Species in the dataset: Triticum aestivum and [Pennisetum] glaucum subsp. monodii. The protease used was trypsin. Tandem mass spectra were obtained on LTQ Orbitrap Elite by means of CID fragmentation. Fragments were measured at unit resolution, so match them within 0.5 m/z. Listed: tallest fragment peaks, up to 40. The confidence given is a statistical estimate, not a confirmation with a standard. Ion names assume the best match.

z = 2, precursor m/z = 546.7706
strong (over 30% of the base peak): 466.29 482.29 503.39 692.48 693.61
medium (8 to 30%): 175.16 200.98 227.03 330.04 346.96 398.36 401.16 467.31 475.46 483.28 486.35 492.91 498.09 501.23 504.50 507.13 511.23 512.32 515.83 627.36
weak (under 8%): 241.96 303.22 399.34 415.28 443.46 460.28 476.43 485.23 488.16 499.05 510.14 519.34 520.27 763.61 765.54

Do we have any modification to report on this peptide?
The answer is no.

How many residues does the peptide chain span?
The peptide is 10 residues long.

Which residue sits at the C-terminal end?
Arginine, written R.

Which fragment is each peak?
y1 = 175.16 | b2 = 200.98 | b3 = 330.04 | y6^2 = 346.96 | b4 = 401.16 | y4 = 466.29 | y4 13C = 467.31 | b5 = 498.09 | y9^2 = 511.23 | b6 = 627.36 | y6 = 692.48 | y6 13C = 693.61

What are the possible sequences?
AEEAPEPPPR
Probability: 0.99

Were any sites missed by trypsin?
No, none.

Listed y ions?
y1, y4, y6 and y9.